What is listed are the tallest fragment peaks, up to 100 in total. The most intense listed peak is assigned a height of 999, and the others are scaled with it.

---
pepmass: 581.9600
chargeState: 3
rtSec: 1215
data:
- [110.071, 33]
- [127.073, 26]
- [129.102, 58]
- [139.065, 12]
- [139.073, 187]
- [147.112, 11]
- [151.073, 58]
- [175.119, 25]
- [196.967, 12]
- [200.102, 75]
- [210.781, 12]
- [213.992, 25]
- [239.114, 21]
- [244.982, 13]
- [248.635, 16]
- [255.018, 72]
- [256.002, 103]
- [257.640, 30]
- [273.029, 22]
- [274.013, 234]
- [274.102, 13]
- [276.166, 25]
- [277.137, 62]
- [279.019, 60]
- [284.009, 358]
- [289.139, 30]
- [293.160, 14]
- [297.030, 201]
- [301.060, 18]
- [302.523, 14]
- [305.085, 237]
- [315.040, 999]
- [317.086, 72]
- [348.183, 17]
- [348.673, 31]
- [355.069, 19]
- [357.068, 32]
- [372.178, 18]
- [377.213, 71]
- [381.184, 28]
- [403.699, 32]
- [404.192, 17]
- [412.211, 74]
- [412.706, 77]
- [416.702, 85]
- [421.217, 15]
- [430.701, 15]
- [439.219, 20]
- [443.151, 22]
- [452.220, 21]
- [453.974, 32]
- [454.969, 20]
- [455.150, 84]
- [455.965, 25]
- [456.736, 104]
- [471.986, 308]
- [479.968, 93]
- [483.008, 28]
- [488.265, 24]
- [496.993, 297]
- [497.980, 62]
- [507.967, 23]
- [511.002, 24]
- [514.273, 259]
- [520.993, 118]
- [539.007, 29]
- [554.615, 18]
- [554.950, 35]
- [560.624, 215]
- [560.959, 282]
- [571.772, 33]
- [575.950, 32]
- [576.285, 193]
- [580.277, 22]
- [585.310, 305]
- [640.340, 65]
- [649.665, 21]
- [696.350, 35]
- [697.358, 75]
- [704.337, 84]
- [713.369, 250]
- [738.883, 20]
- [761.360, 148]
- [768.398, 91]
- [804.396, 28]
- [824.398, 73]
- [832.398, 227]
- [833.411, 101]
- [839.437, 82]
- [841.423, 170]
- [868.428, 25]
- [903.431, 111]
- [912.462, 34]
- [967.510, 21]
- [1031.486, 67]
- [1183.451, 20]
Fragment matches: 175.12 is y(1) +R; 276.17 is y(2) +T; 377.21 is y(3) +T; 514.27 is y(4) +H; 257.64 is y(4)++; 585.31 is y(5) +A; 293.16 is y(5)++; 713.37 is y(6) +Q; 841.42 is y(7) +Q; 421.22 is y(7)++; 912.46 is y(8) +A; 456.74 is y(8)++; 488.27 is b(4); 704.34 is b(6) +TD; 761.36 is b(7) +G; 381.18 is b(7)++; 832.40 is b(8) +A; 416.70 is b(8)++; 903.43 is b(9) +A; 452.22 is b(9)++; 1031.49 is b(10) +Q; 580.28 is b(11)++ +Q; 248.64 is y(4)-H2O++; 348.18 is y(6)-H2O++; 348.67 is y(6)-NH3++; 824.40 is y(7)-NH3; 412.21 is y(7)-H2O++; 412.71 is y(7)-NH3++; 640.34 is b(6)-CH4SO; 697.36 is b(7)-CH4SO; 372.18 is b(7)-H2O++; 768.40 is b(8)-CH4SO; 839.44 is b(9)-CH4SO; 571.77 is b(11)-NH3++; 560.62 is prec-CH4SO+++; 575.95 is prec-H2O+++; 576.29 is prec-NH3+++; 200.10 is GAA internal; 274.10 is TDG internal; 110.07 is imm(H); 560.96 is prec-CH4SO+++ iso1
Putative peptide: RM(ox)LATDGAAQQAHTTR (probable, 90%)
Error: +5.7 ppm
Neutral mass: 1742.858 Da
Order taken from the database: R1-A4, T5-D6

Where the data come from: Sampled organism(s): Homo sapiens. Digestion protease: trypsin. Precursor fragmentation: HCD.